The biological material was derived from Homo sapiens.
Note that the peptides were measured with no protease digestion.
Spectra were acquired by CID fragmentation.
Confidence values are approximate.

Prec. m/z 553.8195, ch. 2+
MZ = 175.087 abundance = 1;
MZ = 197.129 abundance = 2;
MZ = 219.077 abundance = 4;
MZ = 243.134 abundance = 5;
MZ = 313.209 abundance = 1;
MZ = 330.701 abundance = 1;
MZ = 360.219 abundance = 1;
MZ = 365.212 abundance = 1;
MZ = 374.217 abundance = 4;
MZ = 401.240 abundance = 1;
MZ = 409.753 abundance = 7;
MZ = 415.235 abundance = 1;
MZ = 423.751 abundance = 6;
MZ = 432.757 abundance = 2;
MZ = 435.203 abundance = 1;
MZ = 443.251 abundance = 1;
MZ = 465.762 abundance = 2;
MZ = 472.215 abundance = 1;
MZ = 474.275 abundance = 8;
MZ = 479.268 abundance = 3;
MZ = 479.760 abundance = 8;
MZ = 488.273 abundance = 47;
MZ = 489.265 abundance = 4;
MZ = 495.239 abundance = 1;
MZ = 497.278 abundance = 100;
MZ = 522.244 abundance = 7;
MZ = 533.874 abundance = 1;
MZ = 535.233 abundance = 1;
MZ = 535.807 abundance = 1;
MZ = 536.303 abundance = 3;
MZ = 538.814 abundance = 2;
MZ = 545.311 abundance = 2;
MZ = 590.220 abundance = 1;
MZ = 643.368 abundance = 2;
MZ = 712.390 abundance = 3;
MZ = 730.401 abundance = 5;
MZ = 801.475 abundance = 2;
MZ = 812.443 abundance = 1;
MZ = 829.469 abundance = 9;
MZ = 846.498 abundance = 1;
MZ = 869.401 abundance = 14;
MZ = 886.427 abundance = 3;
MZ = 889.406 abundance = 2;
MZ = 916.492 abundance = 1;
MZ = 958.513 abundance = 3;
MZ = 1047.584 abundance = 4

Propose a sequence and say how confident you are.
1) RRFLSSVEL 0.99

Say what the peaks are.
243.13 [y2-H2O]; 313.21 [b2]; 330.70 [b5²⁺]; 365.21 [b6-H2O²⁺]; 374.22 [b6²⁺]; 415.24 [b7-NH3²⁺]; 423.75 [b7²⁺]; 443.25 [b3-NH3]; 479.27 [b8-H2O²⁺]; 479.76 [b8-NH3²⁺]; 488.27 [b8²⁺]; 545.31 [prec-NH3²⁺]; 643.37 [b5-NH3]; 730.40 [b6-NH3]; 829.47 [b7-NH3]; 846.50 [b7]; 958.51 [b8-NH3]